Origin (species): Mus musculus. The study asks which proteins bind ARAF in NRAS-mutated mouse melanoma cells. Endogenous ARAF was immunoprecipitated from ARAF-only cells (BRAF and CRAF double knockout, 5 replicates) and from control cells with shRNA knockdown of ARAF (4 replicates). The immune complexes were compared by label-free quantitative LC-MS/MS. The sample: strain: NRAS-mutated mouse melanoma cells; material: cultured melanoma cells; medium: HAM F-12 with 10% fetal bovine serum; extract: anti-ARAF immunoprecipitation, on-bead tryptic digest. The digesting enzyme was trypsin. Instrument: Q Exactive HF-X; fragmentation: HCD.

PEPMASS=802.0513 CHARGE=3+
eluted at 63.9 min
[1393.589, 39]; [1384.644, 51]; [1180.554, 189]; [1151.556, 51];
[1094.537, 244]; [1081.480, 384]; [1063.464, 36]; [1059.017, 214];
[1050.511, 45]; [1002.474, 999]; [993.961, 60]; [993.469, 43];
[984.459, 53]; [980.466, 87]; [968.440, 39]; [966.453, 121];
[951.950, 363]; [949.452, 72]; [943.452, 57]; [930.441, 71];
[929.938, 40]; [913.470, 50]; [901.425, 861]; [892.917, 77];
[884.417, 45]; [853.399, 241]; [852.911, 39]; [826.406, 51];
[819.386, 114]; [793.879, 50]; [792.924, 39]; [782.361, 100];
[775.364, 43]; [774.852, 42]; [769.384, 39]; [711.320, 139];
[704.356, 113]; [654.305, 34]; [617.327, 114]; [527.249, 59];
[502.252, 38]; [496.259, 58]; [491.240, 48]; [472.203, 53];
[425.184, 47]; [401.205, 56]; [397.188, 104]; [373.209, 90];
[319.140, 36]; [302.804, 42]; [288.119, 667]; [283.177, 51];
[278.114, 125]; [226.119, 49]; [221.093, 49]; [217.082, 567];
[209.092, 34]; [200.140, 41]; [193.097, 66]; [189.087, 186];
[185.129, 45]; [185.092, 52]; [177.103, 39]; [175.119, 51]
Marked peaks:
175.119 y1
185.129 int. AI
189.087 a2
217.082 b2
288.119 b3
319.140 y5-NH3++
373.209 a4
401.205 b4
491.240 y4
502.252 b5
654.305 y5
711.320 y6
774.852 y13++
782.361 y7
853.399 y8
892.917 y16-NH3++
901.425 y16++
951.950 y17++
984.459 b19-NH3++
993.469 y18-H2O++
993.961 y18-NH3++
1002.474 y18++
1050.511 y19-NH3++
1059.017 y19++
1094.537 y20++
Proposed peptide: SEAITTPGVRFYNDAAGYAMNR (very high)
Theoretical neutral mass: 2403.1277 Da | Precursor mass error: +1.8 ppm | Explained intensity: 65% | Source protein: E3 ubiquitin-protein ligase MYCBP2 (Mycbp2, Q7TPH6) | Taxon: Mus musculus | Precursor neutral mass: 2403.132 Da
Further peaks fit a co-eluting peptide: GYGFVDFDSPSSAQK (2+, m/z 802.86): b2 221.093, b3 278.114, b4 425.184, y6 617.327, y7 704.356, y8 819.386, y9 966.453, y10 1081.480, y11 1180.554, y13 1384.644